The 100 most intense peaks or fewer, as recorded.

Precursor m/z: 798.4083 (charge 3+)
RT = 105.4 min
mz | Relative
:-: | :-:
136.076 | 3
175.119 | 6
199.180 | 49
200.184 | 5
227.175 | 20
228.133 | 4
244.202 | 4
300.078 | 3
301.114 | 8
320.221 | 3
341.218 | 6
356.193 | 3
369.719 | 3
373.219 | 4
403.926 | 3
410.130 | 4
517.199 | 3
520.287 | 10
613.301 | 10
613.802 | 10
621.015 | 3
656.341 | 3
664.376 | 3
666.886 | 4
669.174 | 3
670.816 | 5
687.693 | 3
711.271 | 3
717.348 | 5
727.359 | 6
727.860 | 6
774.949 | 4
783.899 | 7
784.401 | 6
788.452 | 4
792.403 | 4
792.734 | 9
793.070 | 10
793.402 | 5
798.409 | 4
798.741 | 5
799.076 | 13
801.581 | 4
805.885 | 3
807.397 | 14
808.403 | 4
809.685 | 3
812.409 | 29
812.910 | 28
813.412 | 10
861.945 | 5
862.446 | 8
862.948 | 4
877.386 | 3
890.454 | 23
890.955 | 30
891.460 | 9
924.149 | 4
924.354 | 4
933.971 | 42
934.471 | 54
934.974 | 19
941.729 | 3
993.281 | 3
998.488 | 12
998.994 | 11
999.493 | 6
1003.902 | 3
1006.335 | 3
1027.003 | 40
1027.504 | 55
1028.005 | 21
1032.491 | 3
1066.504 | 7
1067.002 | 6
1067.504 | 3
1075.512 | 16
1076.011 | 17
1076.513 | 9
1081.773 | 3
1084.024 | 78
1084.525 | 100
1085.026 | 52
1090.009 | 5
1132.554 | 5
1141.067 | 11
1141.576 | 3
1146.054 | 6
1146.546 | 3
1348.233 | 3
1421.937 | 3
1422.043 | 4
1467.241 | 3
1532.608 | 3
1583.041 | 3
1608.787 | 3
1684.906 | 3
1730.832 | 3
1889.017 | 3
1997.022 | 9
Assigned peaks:
ion	m/z
y20++ iso1	1084.525
y20++	1084.024
y19++ iso1	1027.504
y17++ iso1	934.471
y20++ iso2	1085.026
a2	199.180
y17++	933.971
y19++	1027.003
y16++ iso1	890.955
y14++	812.409
y14++ iso1	812.910
y16++	890.454
y19++ iso2	1028.005
b2	227.175
y17++ iso2	934.974
y20-NH3++ iso1	1076.011
y20-NH3++	1075.512
y7	807.397
p+++ iso2	799.076
y18++	998.488
y18++ iso1	998.994
y14++ iso2	813.412
y10++ iso1	613.802
p-NH3+++ iso1	793.070
y10++	613.301
y4	520.287
p-NH3+++	792.734
y20-NH3++ iso2	1076.513
y16++ iso2	891.460
y15++ iso1	862.446
int. NGE	301.114
y13++	783.899
y12++ iso1	727.860
b3	341.218
y1	175.119
y13++ iso1	784.401
y18++ iso2	999.493
y12++	727.359
p+++ iso1	798.741
y15++	861.945
a2 iso1	200.184
p-NH3+++ iso2	793.402
y11++	670.816
y7 iso1	808.403
y3	373.219
y15++ iso2	862.948
p-H2O+++	792.403
p+++	798.409
int. LN	228.133
y3-NH3	356.193
Proposed peptides:
  LLNGESGVGLIDRFDASEFPTR (prob. 0.99)
Theoretical neutral mass: 2392.2023 Da
Intensity explained: 82%
Cleavages seen: 15 of 21
From protein: 3-oxoacyl-[acyl-carrier-protein] synthase (CHLRE_11g467723v5, A0A2K3D7U3)
Position in protein: 61-82
Organism: Chlamydomonas reinhardtii
Observed mass: 2392.203 Da

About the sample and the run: Species of origin: Chlamydomonas reinhardtii. Sample details: material: soluble secretome of mating gametes; extract: SDS-PAGE gel slice, tryptic digest. The peptides come from proteins digested with trypsin. For these measurements the instrument was Orbitrap Fusion.